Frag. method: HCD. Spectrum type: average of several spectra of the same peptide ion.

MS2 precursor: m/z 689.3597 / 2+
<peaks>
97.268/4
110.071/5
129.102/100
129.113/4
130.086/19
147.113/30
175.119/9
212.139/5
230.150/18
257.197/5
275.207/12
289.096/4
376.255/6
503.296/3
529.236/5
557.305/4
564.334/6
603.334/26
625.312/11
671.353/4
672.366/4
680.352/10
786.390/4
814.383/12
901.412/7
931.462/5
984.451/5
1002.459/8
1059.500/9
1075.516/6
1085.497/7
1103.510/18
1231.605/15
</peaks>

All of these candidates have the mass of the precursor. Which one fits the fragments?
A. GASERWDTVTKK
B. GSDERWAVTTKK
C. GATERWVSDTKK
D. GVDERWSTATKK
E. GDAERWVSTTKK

Answer: E

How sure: 0.99
Identified fragments: y1-H2O = 129.102, Imm-R = 129.113, y1-NH3 = 130.086, y1 = 147.113, int(TK-H2O) = 212.139, int(TK) = 230.150, y2-H2O = 257.197, y2 = 275.207, y3 = 376.255, y8++ = 503.296, b5 = 529.236, y5 = 564.334, y10++ = 603.334, parent-H2O++ = 680.352, a7 = 786.390, b7 = 814.383, b8 = 901.412, b9-H2O = 984.451, b9 = 1002.459, a10 = 1075.516, b10-H2O = 1085.497, b10 = 1103.510, b11 = 1231.605